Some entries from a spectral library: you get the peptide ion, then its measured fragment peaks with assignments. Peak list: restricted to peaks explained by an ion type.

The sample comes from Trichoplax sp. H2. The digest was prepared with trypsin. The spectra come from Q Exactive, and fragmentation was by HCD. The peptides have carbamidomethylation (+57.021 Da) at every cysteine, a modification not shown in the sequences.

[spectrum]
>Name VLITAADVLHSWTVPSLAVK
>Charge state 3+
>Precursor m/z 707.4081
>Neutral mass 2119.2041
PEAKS
147.113=20 "y_1"
185.164=100 "a_2"
187.144=11 "int(IT-CO)"
197.128=7 "int(VP)"
213.159=80 "b_2"
215.139=12 "int(IT)"
246.182=9 "y_2"
280.164=3 "int(TVP-H2O)"
298.175=5 "int(TVP)"
317.218=10 "y_3"
326.244=5 "b_3"
359.156=6 "int(TAAD)"
369.214=10 "int(PSLA)"
468.280=6 "int(PSLAV)"
612.839=9 "y_11²⁺"
614.386=37 "y_6"
669.381=5 "y_12²⁺"
713.454=7 "y_7"
811.945=7 "y_15²⁺"
814.505=8 "y_8"
847.466=17 "y_16²⁺"
888.981=5 "y_17-H2O²⁺"
897.990=30 "y_17²⁺"
945.527=3 "y_18-H2O²⁺"
954.533=32 "y_18²⁺"
1000.579=11 "y_9"
1087.611=26 "y_10"
1224.672=20 "y_11"
1337.765=7 "y_12"
P(correct): 0.99

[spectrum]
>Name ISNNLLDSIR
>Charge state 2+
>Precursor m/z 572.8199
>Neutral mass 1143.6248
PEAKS
86.097=100 "L/I immonium"
87.056=2 "N immonium"
88.040=3 "D immonium"
173.128=7 "a_2"
175.119=12 "y_1"
183.112=2 "b_2-H2O"
199.180=7 "int(LL-CO)"
201.123=9 "b_2"
227.175=2 "int(LL)"
229.091=2 "int(NN)"
375.234=8 "y_3"
412.184=2 "b_4-NH3"
490.258=4 "y_4"
603.344=14 "y_5"
716.425=4 "y_6"
944.512=3 "y_8"
1031.533=4 "y_9"
P(correct): 0.99

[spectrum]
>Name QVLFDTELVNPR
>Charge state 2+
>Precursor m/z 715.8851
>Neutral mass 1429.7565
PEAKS
120.081=87 "F immonium"
175.118=37 "y_1"
200.139=100 "a_2"
210.124=17 "b_2-H2O"
228.134=66 "b_2"
263.103=10 "int(FD)"
323.208=10 "b_3-H2O"
324.191=12 "b_3-NH3"
342.199=14 "int(ELV)"
386.214=16 "y_3"
598.368=34 "y_5"
706.879=14 "precursor-H2O²⁺"
943.478=34 "y_8"
1090.542=43 "y_9"
1203.614=50 "y_10"
P(correct): 0.99